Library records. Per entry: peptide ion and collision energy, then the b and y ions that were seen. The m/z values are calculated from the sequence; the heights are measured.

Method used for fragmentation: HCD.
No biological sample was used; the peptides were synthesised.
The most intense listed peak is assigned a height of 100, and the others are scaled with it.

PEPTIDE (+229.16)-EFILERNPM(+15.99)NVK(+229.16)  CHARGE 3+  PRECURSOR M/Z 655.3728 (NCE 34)
• 359.213  81 <b1+>
• 376.276  88 <y1+>
• 417.241  64 <y5++>
• 474.263  6 <y6++>
• 475.344  36 <y2+>
• 506.281  52 <b2+>
• 509.300  98 <b6++>
• 566.322  100 <b7++>
• 589.387  66 <y3+>
• 616.835  10 <y8++>
• 619.365  80 <b3+>
• 673.377  21 <y9++>
• 688.366  6 <b9++>
• 729.919  18 <y10++>
• 732.449  46 <b4+>
• 736.422  19 <y4+>
• 745.387  13 <b10++>
• 794.921  10 <b11++>
• 803.453  40 <y11++>
• 833.475  33 <y5+>
• 861.492  49 <b5+>
• 947.518  13 <y6+>
• 1017.593  7 <b6+>

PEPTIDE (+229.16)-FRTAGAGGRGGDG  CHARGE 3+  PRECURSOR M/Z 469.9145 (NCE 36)
• 191.066  22 <y2+>
• 267.173  38 <b2++>
• 288.130  6 <y7++>
• 317.697  12 <b3++>
• 323.649  8 <y8++>
• 377.239  14 <b1+>
• 381.727  4 <b5++>
• 417.245  8 <b6++>
• 445.756  14 <b7++>
• 474.267  30 <b8++>
• 518.232  18 <y6+>
• 575.253  100 <y7+>
• 646.290  36 <y8+>
• 703.312  88 <y9+>
• 774.349  40 <y10+>
• 875.397  24 <y11+>

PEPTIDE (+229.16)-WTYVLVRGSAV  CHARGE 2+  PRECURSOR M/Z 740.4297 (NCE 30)
• 416.250  100 <b1+>
• 517.297  50 <b2+>
• 574.345  75 <b7++>
• 680.361  25 <b3+>
• 681.890  25 <b10++>
• 779.429  50 <b4+>
• 892.513  50 <b5+>
• 963.562  50 <y9+>
• 991.581  25 <b6+>
• 1064.610  75 <y10+>

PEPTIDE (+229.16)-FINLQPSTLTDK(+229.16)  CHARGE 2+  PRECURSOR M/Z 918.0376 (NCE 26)
• 376.276  57 <y1+>
• 377.239  22 <b1+>
• 490.323  24 <b2+>
• 491.303  8 <y2+>
• 495.787  1 <y7++>
• 592.350  10 <y3+>
• 604.366  20 <b3+>
• 705.434  5 <y4+>
• 717.450  33 <b4+>
• 806.482  4 <y5+>
• 845.508  94 <b5+>
• 893.514  5 <y6+>
• 942.561  1 <b6+>
• 990.567  100 <y7+>
• 1029.593  3 <b7+>
• 1118.625  19 <y8+>
• 1130.641  3 <b8+>
• 1231.710  9 <y9+>
• 1243.725  4 <b9+>
• 1344.772  3 <b10+>
• 1345.752  17 <y10+>
• 1458.837  10 <y11+>
• 1459.799  27 <b11+>

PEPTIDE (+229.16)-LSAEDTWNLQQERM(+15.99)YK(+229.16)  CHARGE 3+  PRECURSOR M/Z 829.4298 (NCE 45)
• 343.254  53 <b1+>
• 376.276  41 <y1+>
• 430.286  41 <b2+>
• 501.323  24 <b3+>
• 539.339  30 <y2+>
• 630.366  29 <b4+>
• 686.374  1 <y3+>
• 745.393  100 <b5+>
• 846.441  49 <b6+>
• 900.958  1 <b13++>
• 974.475  1 <b14++>
• 1032.520  12 <b7+>
• 1146.563  23 <b8+>
• 1259.647  7 <b9+>
• 1387.706  3 <b10+>

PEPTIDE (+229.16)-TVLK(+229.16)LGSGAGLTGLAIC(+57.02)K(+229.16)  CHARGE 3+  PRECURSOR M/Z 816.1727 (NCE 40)
• 331.218  24 <b1+>
• 376.276  100 <y1+>
• 430.286  22 <b2+>
• 450.818  17 <b4++>
• 507.360  9 <b5++>
• 535.871  8 <b6++>
• 536.306  52 <y2+>
• 543.370  17 <b3+>
• 579.387  11 <b7++>
• 607.897  17 <b8++>
• 643.416  21 <b9++>
• 649.390  29 <y3+>
• 671.927  49 <b10++>
• 720.428  32 <y4+>
• 728.469  24 <b11++>
• 778.992  13 <b12++>
• 807.503  37 <b13++>
• 833.512  11 <y5+>
• 864.045  14 <b14++>
• 890.533  23 <y6+>
• 899.564  11 <b15++>
• 952.574  5 <y15++>
• 991.581  17 <y7+>
• 1013.712  6 <b5+>
• 1058.650  3 <y17++>
• 1104.665  4 <y8+>
• 1161.686  9 <y9+>
• 1289.745  6 <y11+>
• 1342.846  5 <b10+>
• 1433.798  8 <y13+>
• 1455.930  5 <b11+>
• 1546.882  4 <y14+>

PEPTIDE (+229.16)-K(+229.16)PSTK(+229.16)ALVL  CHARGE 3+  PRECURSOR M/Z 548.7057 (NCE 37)
• 132.102  8 <y1+>
• 231.170  18 <y2+>
• 294.218  100 <b1++>
• 342.744  3 <b2++>
• 386.260  8 <b3++>
• 436.784  8 <b4++>
• 529.345  8 <y8++>
• 587.428  37 <b1+>
• 615.413  24 <b5++>
• 650.931  26 <b6++>
• 707.473  32 <b7++>
• 757.008  5 <b8++>
• 772.549  5 <y5+>
• 873.597  3 <y6+>
• 960.629  3 <y7+>
• 1057.682  45 <y8+>

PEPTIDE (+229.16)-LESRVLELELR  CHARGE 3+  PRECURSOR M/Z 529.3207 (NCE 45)
• 175.119  94 <y1+>
• 288.203  100 <y2+>
• 343.254  32 <b1+>
• 358.219  23 <b4++>
• 407.753  6 <b5++>
• 417.246  10 <y3+>
• 464.295  11 <b6++>
• 472.297  43 <b2+>
• 514.317  4 <y8++>
• 528.816  60 <b7++>
• 530.330  31 <y4+>
• 557.833  14 <y9++>
• 559.329  15 <b3+>
• 585.358  17 <b8++>
• 622.354  3 <y10++>
• 649.880  11 <b9++>
• 659.372  29 <y5+>
• 706.422  3 <b10++>
• 715.430  9 <b4+>
• 772.456  34 <y6+>
• 871.525  22 <y7+>
• 1056.625  5 <b7+>
• 1114.658  8 <y9+>
• 1169.709  1 <b8+>

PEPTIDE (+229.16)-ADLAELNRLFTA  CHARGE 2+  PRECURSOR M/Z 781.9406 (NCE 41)
• 191.103  15 <y2+>
• 301.207  31 <b1+>
• 338.171  4 <y3+>
• 416.234  99 <b2+>
• 529.318  33 <b3+>
• 556.817  24 <b8++>
• 600.355  48 <b4+>
• 607.356  9 <y5+>
• 686.893  5 <b10++>
• 721.399  7 <y6+>
• 729.398  100 <b5+>
• 834.483  22 <y7+>
• 842.482  27 <b6+>
• 956.525  14 <b7+>
• 963.526  9 <y8+>
• 1034.563  13 <y9+>
• 1147.647  37 <y10+>
• 1262.674  8 <y11+>

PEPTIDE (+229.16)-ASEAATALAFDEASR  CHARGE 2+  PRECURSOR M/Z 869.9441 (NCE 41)
• 175.119  45 <y1+>
• 262.151  10 <y2+>
• 301.207  39 <b1+>
• 333.188  36 <y3+>
• 388.239  24 <b2+>
• 462.231  100 <y4+>
• 517.282  48 <b3+>
• 577.258  8 <y5+>
• 588.319  42 <b4+>
• 659.356  35 <b5+>
• 724.326  6 <y6+>
• 760.404  32 <b6+>
• 795.363  9 <y7+>
• 831.441  40 <b7+>
• 908.447  6 <y8+>
• 944.525  12 <b8+>
• 979.484  7 <y9+>
• 1015.562  8 <b9+>
• 1080.532  7 <y10+>
• 1151.569  5 <y11+>
• 1222.606  9 <y12+>
• 1277.657  2 <b11+>
• 1351.649  1 <y13+>
• 1438.681  5 <y14+>
• 1564.769  2 <b14+>

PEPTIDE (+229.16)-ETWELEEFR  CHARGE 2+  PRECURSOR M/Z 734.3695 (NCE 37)
• 175.119  59 <y1+>
• 322.187  100 <y2+>
• 359.213  43 <b1+>
• 451.230  27 <y3+>
• 460.260  31 <b2+>
• 580.273  7 <y4+>
• 646.340  27 <b3+>
• 693.357  30 <y5+>
• 775.382  85 <b4+>
• 822.399  10 <y6+>
• 888.466  34 <b5+>
• 1008.479  14 <y7+>
• 1017.509  35 <b6+>
• 1109.526  27 <y8+>
• 1146.552  21 <b7+>
• 1293.620  8 <b8+>

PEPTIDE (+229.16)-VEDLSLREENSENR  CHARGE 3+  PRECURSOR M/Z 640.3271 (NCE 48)
• 175.119  66 <y1+>
• 289.162  57 <y2+>
• 329.239  27 <b1+>
• 418.204  5 <y3+>
• 458.281  27 <b2+>
• 505.237  8 <y4+>
• 517.237  1 <y8++>
• 521.808  3 <b7++>
• 573.308  100 <b3+>
• 586.330  2 <b8++>
• 619.279  11 <y5+>
• 650.851  4 <b9++>
• 673.837  5 <y11++>
• 686.392  18 <b4+>
• 707.872  4 <b10++>
• 748.322  8 <y6+>
• 773.424  14 <b5+>
• 877.365  10 <y7+>
• 886.508  2 <b6+>
• 1146.550  1 <y9+>

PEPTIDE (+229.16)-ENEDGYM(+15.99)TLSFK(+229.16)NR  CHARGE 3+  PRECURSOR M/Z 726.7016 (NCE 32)
• 175.119  26 <y1+>
• 289.162  6 <y2+>
• 359.213  23 <b1+>
• 397.248  11 <y4++>
• 440.764  9 <y5++>
• 473.256  6 <b2+>
• 497.306  30 <y6++>
• 547.830  13 <y7++>
• 602.298  17 <b3+>
• 621.347  6 <y8++>
• 646.420  4 <y3+>
• 702.879  4 <y9++>
• 717.325  100 <b4+>
• 731.390  70 <y10++>
• 774.347  40 <b5+>
• 788.903  11 <y11++>
• 793.488  9 <y4+>
• 880.520  25 <y5+>
• 910.446  40 <y13++>
• 937.410  42 <b6+>
• 1002.493  23 <b13++>
• 1084.445  6 <b7+>
• 1094.652  13 <y7+>
• 1185.493  9 <b8+>
• 1241.687  6 <y8+>